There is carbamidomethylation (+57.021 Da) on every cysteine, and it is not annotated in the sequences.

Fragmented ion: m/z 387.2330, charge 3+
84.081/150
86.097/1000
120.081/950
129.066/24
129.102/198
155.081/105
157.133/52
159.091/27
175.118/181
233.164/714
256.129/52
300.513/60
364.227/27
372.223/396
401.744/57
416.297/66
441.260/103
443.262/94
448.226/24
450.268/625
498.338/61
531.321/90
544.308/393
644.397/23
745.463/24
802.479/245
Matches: {"FIPGTLDKLR": "very high, 99%"}
Mods: none | Chemical formula: C54H90N14O14 | Mass error: +0.9 ppm | Share of listed intensity explained: 78% | Backbone bonds with an ion: 7 of 9 | Source protein: Ribulose-phosphate 3-epimerase (rpe, Q88QS3) | Observed mass: 1158.677 Da
Interpreted peaks:
175.12	y1
416.30	y3
531.32	y4
644.40	y5
745.46	y6
802.48	y7
401.74	y7 2+
450.27	y8 2+
300.51	y8 3+
364.23	y6-H2O 2+
441.26	y8-H2O 2+
233.16	a2
155.08	PG internal
256.13	PGT internal
84.08	imm. K-NH3
86.10	imm. L/I
120.08	imm. F

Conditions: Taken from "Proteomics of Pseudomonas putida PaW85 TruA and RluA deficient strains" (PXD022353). This sample is of Pseudomonas putida KT2440 origin. Sample details: strain: PaW85 (KT2440 isogenic); material: whole cells; genotype: wild type; medium: M9 glucose + casamino acids; time: mid-log phase. The proteins underwent trypsin digestion. These spectra were measured on LTQ Orbitrap XL.